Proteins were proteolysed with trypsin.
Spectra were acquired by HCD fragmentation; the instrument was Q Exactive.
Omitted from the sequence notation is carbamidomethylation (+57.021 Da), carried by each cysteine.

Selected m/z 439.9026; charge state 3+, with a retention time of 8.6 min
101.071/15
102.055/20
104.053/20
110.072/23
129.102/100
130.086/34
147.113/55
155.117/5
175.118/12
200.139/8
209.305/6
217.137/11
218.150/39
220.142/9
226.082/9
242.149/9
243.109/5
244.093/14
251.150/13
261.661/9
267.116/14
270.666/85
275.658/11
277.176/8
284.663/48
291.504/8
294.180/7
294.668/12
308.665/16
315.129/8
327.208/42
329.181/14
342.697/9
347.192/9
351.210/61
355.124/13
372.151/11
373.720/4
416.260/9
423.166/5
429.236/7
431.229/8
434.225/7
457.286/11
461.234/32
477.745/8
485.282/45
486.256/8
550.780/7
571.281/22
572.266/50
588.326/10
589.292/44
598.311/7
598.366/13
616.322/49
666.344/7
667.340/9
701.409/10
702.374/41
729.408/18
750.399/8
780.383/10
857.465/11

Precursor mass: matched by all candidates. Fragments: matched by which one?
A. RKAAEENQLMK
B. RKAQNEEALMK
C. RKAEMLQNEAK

Best fit: C
Matched b and y fragment ions: 1 for A, 1 for B and 14 for C.

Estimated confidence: firm
Assigned peaks:
m/z 101.071: Imm-Q
m/z 102.055: Imm-E
m/z 104.053: Imm-M
m/z 129.102: y(1)-18
m/z 130.086: y(1)-17
m/z 147.113: y(1)
m/z 200.139: y(2)-18
m/z 218.150: y(2)
m/z 226.082: internal NE-18
m/z 242.149: internal LQ
m/z 243.109: internal QN
m/z 244.093: internal NE
m/z 308.665: b(5)^2
m/z 315.129: internal NEA
m/z 329.181: y(3)-18
m/z 347.192: y(3)
m/z 372.151: internal QNE
m/z 429.236: b(7)^2
m/z 434.225: parent-17^3
m/z 457.286: a(4)
m/z 461.234: y(4)
m/z 477.745: b(8)-17^2
m/z 485.282: b(4)
m/z 486.256: b(8)^2
m/z 550.780: b(9)^2
m/z 571.281: y(5)-18
m/z 572.266: y(5)-17
m/z 588.326: a(5)
m/z 589.292: y(5)
m/z 598.311: b(5)-18
m/z 616.322: b(5)
m/z 701.409: a(6)
m/z 702.374: y(6)
m/z 729.408: b(6)
m/z 857.465: b(7)